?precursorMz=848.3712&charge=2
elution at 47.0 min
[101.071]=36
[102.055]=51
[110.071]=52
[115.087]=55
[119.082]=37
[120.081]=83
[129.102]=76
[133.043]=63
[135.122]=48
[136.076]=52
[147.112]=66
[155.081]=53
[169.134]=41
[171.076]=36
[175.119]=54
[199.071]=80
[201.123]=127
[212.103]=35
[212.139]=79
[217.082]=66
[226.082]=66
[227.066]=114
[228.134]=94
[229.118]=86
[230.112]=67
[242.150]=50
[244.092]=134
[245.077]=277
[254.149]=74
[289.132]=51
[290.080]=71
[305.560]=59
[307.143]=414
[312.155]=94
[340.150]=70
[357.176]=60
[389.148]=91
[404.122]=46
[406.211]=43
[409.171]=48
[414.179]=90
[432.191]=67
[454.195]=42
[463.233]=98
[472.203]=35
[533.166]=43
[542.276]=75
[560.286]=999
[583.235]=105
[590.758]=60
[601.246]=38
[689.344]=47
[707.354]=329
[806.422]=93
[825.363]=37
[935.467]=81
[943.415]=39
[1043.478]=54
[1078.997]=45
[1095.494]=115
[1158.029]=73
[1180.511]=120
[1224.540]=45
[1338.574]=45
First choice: EDINEC(cam)EVFPGVC(cam)K
Match probability: 99%
Mods: carbamidomethylation on C6 and carbamidomethylation on C13; Error: -0.1 ppm; Explained intensity: 74%; Bond coverage: 12 of 13; Protein match: Fibrillin-1 (Fbn1, Q61554); Taxon: Mus musculus; Precursor neutral mass: 1694.728 Da; Cleavage: one end was not made by the enzyme; Residues whose order the peaks leave open: E1-D2
Fragment ions: 102.055: a1 | 120.081: Imm-F | 129.102: y1-H2O | 133.043: Imm-C(cam) | 147.112: y1 | 155.081: int. PG | 201.123: int. DI-CO | 217.082: a2 | 226.082: int. NE-H2O | 227.066: b2-H2O | 228.134: int. IN | 229.118: int. DI | 244.092: int. NE | 245.077: b2 | 254.149: int. PGV | 289.132: y2-H2O | 290.080: int. EC(cam) | 307.143: y2 | 340.150: b3-H2O | 357.176: int. INE | 389.148: int. C(cam)EV | 404.122: int. NEC(cam) | 406.211: y3 | 414.179: int. PGVC(cam) | 454.195: b4-H2O | 463.233: y4 | 472.203: b4 | 533.166: int. NEC(cam)E | 560.286: y5 | 583.235: b5-H2O | 601.246: b5 | 707.354: y6 | 806.422: y7 | 935.467: y8 | 1095.494: y9 | 1224.540: y10 | 1338.574: y11

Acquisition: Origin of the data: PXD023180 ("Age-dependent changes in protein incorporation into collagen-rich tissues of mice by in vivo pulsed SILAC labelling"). Taxonomy: Mus musculus. Male mice were fed a heavy-lysine SILAC diet for 3-week pulses at different ages (weaning to 7 weeks, with or without a 3-week light chase; 12–15 weeks; 42–45 weeks). The study measured new protein incorporation into cartilage, bone, skin and plasma to follow proteome turnover during skeletal growth and ageing. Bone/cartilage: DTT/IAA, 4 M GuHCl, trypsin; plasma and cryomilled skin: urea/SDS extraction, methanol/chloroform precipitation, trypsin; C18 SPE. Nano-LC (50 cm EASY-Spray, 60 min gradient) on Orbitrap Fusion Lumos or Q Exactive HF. Conditions of this sample: treatment: pulsed SILAC heavy lysine diet. Cleavage enzyme: trypsin. Tandem mass spectra were obtained by HCD.